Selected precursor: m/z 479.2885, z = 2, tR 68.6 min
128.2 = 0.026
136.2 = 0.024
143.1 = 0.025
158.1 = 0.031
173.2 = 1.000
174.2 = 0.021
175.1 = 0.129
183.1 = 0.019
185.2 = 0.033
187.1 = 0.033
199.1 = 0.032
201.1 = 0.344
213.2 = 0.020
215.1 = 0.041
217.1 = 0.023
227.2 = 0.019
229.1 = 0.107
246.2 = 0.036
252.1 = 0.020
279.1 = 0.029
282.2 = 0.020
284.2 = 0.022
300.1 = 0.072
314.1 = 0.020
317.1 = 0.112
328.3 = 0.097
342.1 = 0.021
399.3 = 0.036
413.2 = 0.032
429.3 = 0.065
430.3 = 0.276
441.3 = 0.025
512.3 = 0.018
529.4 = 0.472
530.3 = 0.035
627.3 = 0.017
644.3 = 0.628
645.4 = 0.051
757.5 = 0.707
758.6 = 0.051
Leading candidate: SLLDVLAAR - confident, 99%
Modifications: none; Elemental formula: C42H76N12O13; Theoretical neutral mass: 956.5655 Da; Explained intensity: 87%; Cleavages seen: 7 of 8; Protein: Broad substrate specificity ATP-binding cassette transporter ABCG2 (ABCG2, Q9UNQ0); Species: Homo sapiens; Precursor neutral mass: 956.562 Da; Peptide ends: one end was not made by the enzyme; Order taken from the database: S1-L2
Identified fragments:
158.1 → y_1-NH3
173.2 → a_2
175.1 → y_1
183.1 → b_2-H2O
201.1 → b_2
229.1 → y_2-NH3
246.2 → y_2
300.1 → y_3-NH3
317.1 → y_3
413.2 → y_4-NH3
429.3 → b_4
430.3 → y_4
529.4 → y_5
530.3 → y_5 M+1
644.3 → y_6
645.4 → y_6 M+1
757.5 → y_7
758.6 → y_7 M+1

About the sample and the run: The sample was taken from Homo sapiens. The sample: run type: fraction series; strain: HCCLM3; material: cultured cells; health: hepatocellular carcinoma; medium: DMEM with 10% fetal bovine serum; extract: whole-cell lysate tryptic peptides, high-pH reversed-phase fractionated; fraction: 6. The enzyme used for digestion was trypsin. Data were collected with HCD fragmentation on Q Exactive HF. The fragment scans are low resolution (about ±0.5 m/z).